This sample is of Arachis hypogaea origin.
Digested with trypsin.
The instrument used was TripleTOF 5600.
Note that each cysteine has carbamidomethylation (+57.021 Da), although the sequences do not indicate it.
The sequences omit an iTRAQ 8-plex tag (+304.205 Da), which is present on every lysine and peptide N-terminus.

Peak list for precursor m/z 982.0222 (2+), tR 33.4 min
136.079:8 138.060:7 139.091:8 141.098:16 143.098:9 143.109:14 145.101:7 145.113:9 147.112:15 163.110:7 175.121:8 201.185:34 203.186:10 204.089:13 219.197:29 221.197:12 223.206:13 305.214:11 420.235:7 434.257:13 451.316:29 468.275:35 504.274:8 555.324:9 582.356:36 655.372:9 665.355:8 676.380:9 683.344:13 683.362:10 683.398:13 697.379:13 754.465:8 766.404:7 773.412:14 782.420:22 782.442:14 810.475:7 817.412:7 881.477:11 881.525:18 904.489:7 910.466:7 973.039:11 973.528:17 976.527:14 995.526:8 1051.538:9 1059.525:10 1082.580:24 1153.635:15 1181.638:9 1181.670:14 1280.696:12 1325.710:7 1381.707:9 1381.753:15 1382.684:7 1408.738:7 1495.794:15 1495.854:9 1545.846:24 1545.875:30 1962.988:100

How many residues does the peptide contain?
The peptide is 12 residues long.

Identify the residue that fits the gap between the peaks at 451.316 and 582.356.
The interval measures 131.040 and matches methionine (M), residue mass 131.040.

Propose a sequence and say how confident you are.
YSQVVSNALDMK (confidence 90%)

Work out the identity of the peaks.
582.356 [y2] | 468.275 [b1] | 451.316 [y1] | 1082.580 [b7] | 973.528 [parent-17^2] | 1153.635 [b8] | 1495.794 [y11] | 782.442 [b4] | 697.379 [y3] | 1280.696 [y9] | 973.039 [parent-18^2] | 305.214 [whole tag] | 683.362 [b3] | 655.372 [a3] | 1181.638 [y8] | 1381.707 [b10] | 665.355 [b3-18] | 810.475 [y4]

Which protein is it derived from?
40S ribosomal protein S18 (Ahy_A09g041659, A0A445BDE3), residues 105 to 116; number of other genes with the same peptide: 2.